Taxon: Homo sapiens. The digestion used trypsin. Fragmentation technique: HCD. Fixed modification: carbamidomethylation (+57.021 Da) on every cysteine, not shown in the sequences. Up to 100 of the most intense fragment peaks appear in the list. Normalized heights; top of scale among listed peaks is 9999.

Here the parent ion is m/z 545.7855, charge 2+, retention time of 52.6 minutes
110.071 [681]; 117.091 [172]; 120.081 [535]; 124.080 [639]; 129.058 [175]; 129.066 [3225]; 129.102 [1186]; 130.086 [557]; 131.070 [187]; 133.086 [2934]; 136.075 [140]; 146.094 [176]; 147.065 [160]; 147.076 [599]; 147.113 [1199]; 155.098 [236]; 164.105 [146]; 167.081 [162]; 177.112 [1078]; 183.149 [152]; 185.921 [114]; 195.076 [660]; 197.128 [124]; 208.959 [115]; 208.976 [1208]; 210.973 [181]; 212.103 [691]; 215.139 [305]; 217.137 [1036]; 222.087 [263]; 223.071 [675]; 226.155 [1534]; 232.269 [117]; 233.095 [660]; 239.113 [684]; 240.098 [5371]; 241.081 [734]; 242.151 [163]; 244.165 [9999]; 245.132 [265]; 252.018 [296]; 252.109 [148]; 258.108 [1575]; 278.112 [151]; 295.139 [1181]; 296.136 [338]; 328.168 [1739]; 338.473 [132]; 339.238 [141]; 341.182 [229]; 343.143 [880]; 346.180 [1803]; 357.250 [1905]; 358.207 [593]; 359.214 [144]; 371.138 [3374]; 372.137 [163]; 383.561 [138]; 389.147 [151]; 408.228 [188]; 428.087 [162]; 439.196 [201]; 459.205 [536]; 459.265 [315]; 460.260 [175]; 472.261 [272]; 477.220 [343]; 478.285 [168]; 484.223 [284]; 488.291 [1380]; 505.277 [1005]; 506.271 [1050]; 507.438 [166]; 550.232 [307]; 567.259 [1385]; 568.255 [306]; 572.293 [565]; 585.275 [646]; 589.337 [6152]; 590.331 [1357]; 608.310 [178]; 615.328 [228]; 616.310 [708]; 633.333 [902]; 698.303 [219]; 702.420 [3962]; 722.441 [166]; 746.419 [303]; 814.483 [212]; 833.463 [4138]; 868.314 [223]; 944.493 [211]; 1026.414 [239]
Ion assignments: 147.113 [y1], 244.165 [y2], 357.250 [y3], 488.291 [y4], 589.337 [y5], 702.420 [y6], 833.463 [y7], 258.108 [b2], 389.147 [b3], 129.102 [y1-H2O], 130.086 [y1-NH3], 226.155 [y2-H2O], 339.238 [y3-H2O], 408.228 [y7-H2O++], 944.493 [y8-NH3], 472.261 [y8-H2O++], 240.098 [b2-H2O], 241.081 [b2-NH3], 371.138 [b3-H2O], 484.223 [b4-H2O], 585.275 [b5-H2O], 197.128 [internal LT-H2O], 215.139 [internal LT], 217.137 [internal ML-CO], 233.095 [internal TM], 245.132 [internal ML], 328.168 [internal MLT-H2O], 346.180 [internal MLT], 459.265 [internal LTML], 477.220 [internal MLTM]
Suggested sequence: EQMLTMLPK
Conf.: 99%
Elemental formula: C47H83N11O14S2 | Monoisotopic mass: 1089.5562 Da | Precursor mass error: +0.2 ppm | Cleavages seen: 7 of 8